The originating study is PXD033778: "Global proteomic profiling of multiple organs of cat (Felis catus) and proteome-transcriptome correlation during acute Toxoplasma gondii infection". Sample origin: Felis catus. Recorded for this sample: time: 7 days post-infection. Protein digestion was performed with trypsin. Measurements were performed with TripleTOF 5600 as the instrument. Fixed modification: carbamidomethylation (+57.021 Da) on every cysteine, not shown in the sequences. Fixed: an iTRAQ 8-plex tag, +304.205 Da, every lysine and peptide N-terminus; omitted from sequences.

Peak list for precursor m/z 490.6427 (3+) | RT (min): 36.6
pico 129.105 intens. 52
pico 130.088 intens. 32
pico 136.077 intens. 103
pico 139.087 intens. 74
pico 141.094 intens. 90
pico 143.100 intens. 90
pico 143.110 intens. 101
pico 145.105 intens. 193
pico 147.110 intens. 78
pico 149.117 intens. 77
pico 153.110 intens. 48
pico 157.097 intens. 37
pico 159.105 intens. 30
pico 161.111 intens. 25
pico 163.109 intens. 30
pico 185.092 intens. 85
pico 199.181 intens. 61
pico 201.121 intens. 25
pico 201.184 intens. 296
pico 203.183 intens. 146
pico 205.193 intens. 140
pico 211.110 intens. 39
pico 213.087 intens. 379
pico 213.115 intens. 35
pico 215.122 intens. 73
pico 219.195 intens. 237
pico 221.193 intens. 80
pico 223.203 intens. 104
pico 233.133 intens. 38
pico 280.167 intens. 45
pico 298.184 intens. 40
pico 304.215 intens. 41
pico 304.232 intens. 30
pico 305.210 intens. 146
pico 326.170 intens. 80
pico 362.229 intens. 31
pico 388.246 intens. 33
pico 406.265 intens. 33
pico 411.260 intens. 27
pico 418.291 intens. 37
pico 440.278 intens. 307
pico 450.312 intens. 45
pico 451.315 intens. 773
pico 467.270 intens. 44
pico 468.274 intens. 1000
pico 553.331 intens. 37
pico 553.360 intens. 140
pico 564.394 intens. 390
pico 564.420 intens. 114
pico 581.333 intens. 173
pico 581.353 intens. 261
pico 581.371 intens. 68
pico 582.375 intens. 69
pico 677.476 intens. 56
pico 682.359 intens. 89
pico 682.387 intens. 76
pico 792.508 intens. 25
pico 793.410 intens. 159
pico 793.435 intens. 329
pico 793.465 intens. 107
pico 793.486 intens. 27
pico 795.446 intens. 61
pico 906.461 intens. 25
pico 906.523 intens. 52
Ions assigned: y1 +K at 451.315 | y2 +I at 564.394 | y3 +I at 677.476 | y4 +D at 792.508 | b1 +Y at 468.274 | b2 +L at 581.353 | b4 +PD at 793.435 | b5 +I at 906.523 | y4-NH3++ at 388.246 | a1 at 440.278 | a2 at 553.360 | PD-CO internal at 185.092 | PD internal at 213.087 | LPD internal at 326.170 | Y immonium at 136.077 | tag ion at 305.210
Best candidate: YLPDIIK
Confidence: 99%
Modified residues: only the fixed ones
Intensity explained: 54%
Bonds covered: 6 of 6
Protein: protein-serine/threonine phosphatase (PPM1G, A0ABI7X5V2)
Protein positions: 53-59
Organism: Felis catus
Observed mass: 1468.906 Da